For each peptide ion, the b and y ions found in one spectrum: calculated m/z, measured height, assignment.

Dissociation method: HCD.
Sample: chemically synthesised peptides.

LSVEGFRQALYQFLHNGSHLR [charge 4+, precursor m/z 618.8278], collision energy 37
	820.417(100) = y7+
	683.350(74) = b18+++
	683.358(74) = y6+
	410.712(50) = y7++
	569.315(44) = y5+
	933.501(44) = y8+
	201.123(39) = b2+
	787.073(36) = y20+++
	758.063(28) = y19+++
	725.040(26) = y18+++
	682.026(24) = y17+++
	1080.570(22) = y9+
	175.119(21) = y1+
	988.521(19) = b9+
	467.254(11) = y8++
	1371.692(11) = y11+
	1087.056(10) = y18++

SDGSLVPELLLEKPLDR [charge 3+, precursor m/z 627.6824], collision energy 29
	661.888(100) = y11++
	711.422(28) = y12++
	203.066(17) = b2+
	839.991(13) = y15++
	757.420(12) = y6+
	1322.768(12) = y11+
	870.504(11) = y7+
	260.088(9) = b3+
	767.964(8) = y13++
	175.119(8) = y1+
	500.283(7) = y4+
	548.840(7) = y9++
	347.120(4) = b4+
	460.204(4) = b5+
	983.588(3) = y8+
	796.451(3) = b15++
	811.480(3) = y14++
	559.272(2) = b6+

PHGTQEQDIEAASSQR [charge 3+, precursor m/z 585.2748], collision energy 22
	447.191(100) = b8++
	568.254(98) = b10++
	748.358(94) = y7+
	619.316(80) = y6+
	548.279(68) = y5+
	603.773(68) = b11++
	477.242(64) = y4+
	893.375(47) = b8+
	503.733(45) = b9++
	639.291(24) = b12++
	390.210(20) = y3+
	1006.459(15) = b9+
	389.678(11) = b7++
	778.348(11) = b7+
	374.683(11) = y7++
	976.469(10) = y9+
	650.289(8) = b6+
	682.807(8) = b13++
	861.442(8) = y8+
	431.225(7) = y8++
	303.178(5) = y2+
	521.247(5) = b5+
	1135.501(5) = b10+
	310.162(5) = y6++
	552.768(3) = y10++
	235.119(3) = b2+
	274.643(3) = y5++

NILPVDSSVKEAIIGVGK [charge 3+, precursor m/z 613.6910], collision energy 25
	749.927(100) = y15++
	806.469(91) = y16++
	228.134(24) = b2+
	341.218(9) = b3+
	701.401(2) = y14++
	651.867(2) = y13++
	594.353(2) = y12++
	360.224(2) = y4+
	204.134(2) = y2+
	473.308(1) = y5+
	914.567(1) = y9+
	863.011(1) = y17++
	786.472(1) = y8+
	1187.699(1) = y12+
	1302.726(1) = y13+
	657.429(1) = y7+
	652.366(1) = b6+
	586.392(1) = y6+
	1100.667(1) = y11+
	147.113(1) = y1+

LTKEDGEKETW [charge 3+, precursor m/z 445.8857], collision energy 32
	205.097(100) = y1+
	306.145(55) = y2+
	611.783(47) = y10++
	993.416(46) = y8+
	561.259(37) = y9++
	563.282(32) = y4+
	749.346(28) = y6+
	864.373(28) = y7+
	215.139(20) = b2+
	773.368(11) = b7+
	472.277(10) = b4+
	515.756(8) = b9++
	587.304(8) = b5+
	566.280(8) = b10++
	387.187(8) = b7++
	692.325(4) = y5+
	644.325(4) = b6+

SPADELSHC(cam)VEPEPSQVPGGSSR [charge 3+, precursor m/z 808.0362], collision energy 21
	486.249(100) = y10++
	560.279(98) = y6+
	599.297(97) = y12++
	613.261(48) = b11++
	971.490(41) = y10+
	1225.515(40) = b11+
	726.309(31) = b13++
	931.915(26) = b17++
	1451.611(19) = b13+
	1197.586(16) = y12+
	280.643(14) = y6++
	659.347(14) = y7+
	882.381(11) = b16++
	1096.473(9) = b10+
	663.818(8) = y13++
	548.740(7) = b10++
	661.788(7) = b12++
	787.406(6) = y8+
	874.438(5) = y9+
	818.351(4) = b15++
	499.206(4) = b9++
	185.092(3) = b2+
	463.226(3) = y5+
	256.129(3) = b3+
	500.199(2) = b5+
	774.835(2) = b14++
	371.156(2) = b4+
	1100.533(2) = y11+
	1326.628(2) = y13+
	330.177(2) = y7++
	905.413(2) = y17++
	997.404(2) = b9+
	837.374(2) = b8+
	394.206(2) = y8++
	961.955(1) = y18++
	1119.508(1) = y21++
	1083.990(1) = y20++
	861.897(1) = y16++
	550.770(1) = y11++
	793.367(1) = y15++
	700.315(1) = b7+
	1026.476(1) = y19++
	1862.823(1) = b17+
	175.119(1) = y1+
	262.151(1) = y2+
	406.204(1) = y4+
	980.441(1) = b18++
	349.183(1) = y3+
	419.190(1) = b8++
	232.117(1) = y5++

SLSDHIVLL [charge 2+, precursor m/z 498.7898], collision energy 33
	752.394(100) = b7+
	653.325(100) = b6+
	132.102(79) = y1+
	540.241(70) = b5+
	245.186(56) = y2+
	201.123(27) = b2+
	865.478(18) = b8+
	796.456(8) = y7+
	327.166(7) = b6++
	376.701(2) = b7++
	594.397(2) = y5+
	403.182(1) = b4+
	288.155(1) = b3+
	270.624(1) = b5++
	344.254(1) = y3+
	709.424(1) = y6+
	433.243(1) = b8++
	457.338(1) = y4+
	909.540(1) = y8+

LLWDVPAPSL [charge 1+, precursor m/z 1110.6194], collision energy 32
	316.187(100) = y3+
	484.277(42) = y5+
	528.282(24) = b4+
	227.175(12) = b2+
	627.350(10) = b5+
	387.224(6) = y4+
	219.134(4) = y2+
	413.255(4) = b3+
	583.345(3) = y6+
	795.440(3) = b7+

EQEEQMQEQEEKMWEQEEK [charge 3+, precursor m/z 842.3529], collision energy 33
	996.901(100) = b15++
	941.403(93) = y14++
	258.108(75) = b2+
	848.378(61) = y6+
	147.113(53) = y1+
	276.155(48) = y2+
	979.419(47) = y7+
	1069.954(46) = y16++
	875.883(40) = y13++
	811.854(38) = y12++
	387.151(25) = b3+
	662.299(24) = y5+
	533.257(22) = y4+
	1134.475(22) = y17++
	1236.557(18) = y9+
	405.198(16) = y3+
	747.332(14) = y11++

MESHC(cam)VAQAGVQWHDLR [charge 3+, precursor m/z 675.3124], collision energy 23
	868.867(100) = b15++
	288.203(73) = y2+
	854.427(36) = y6+
	882.423(28) = y15++
	770.378(22) = y13++
	536.221(19) = b10++
	427.717(11) = y6++
	1071.435(11) = b10+
	505.762(11) = y8++
	540.289(10) = y4+
	815.317(9) = b7+
	585.755(9) = b11++
	838.907(8) = y14++
	541.281(8) = y9++
	943.376(8) = b8+
	1010.517(8) = y8+
	403.230(7) = y3+
	690.363(7) = y12++
	261.090(7) = b2+
	472.192(6) = b8++
	363.688(6) = y5++
	175.119(6) = y1+